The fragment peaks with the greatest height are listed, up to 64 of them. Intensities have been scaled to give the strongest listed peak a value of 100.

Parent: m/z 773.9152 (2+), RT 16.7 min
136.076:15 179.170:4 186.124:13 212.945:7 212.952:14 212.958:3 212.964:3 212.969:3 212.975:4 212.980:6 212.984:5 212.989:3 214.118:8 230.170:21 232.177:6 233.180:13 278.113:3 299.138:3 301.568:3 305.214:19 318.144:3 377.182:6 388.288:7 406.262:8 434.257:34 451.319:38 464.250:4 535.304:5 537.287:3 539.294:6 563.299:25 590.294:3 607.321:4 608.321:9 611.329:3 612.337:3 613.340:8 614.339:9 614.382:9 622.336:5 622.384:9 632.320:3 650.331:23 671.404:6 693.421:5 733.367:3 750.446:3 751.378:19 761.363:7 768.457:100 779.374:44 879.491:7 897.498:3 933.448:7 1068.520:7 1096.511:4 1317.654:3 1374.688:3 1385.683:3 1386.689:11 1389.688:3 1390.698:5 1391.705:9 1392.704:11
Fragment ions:
ion	m/z
Y immonium	136.08
tag ion	305.21
internal PGY	318.14
a1	406.26
b1	434.26
y1	451.32
a2	535.30
b2	563.30
y2	614.38
a3	622.34
b3-H2O	632.32
b3	650.33
y3	671.40
y4-H2O	750.45
a4	751.38
b4-H2O	761.36
y4	768.46
b4	779.37
y5-H2O	879.49
y5	897.50
b6	933.45
a7	1068.52
b7	1096.51
Top candidate: [+304.2071]-EESEPGYK[+304.2071] 99%
Calculated monoisotopic mass: 1545.8172 Da
Mass error: -0.9 ppm
Explained intensity: 61%
Residues the ladder does not order: none

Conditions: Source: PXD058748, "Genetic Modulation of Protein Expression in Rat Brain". Biological source: Rattus norvegicus. Experimental condition: material: whole brain. Digestion enzyme: trypsin. Instrument and fragmentation method: Orbitrap Fusion, HCD.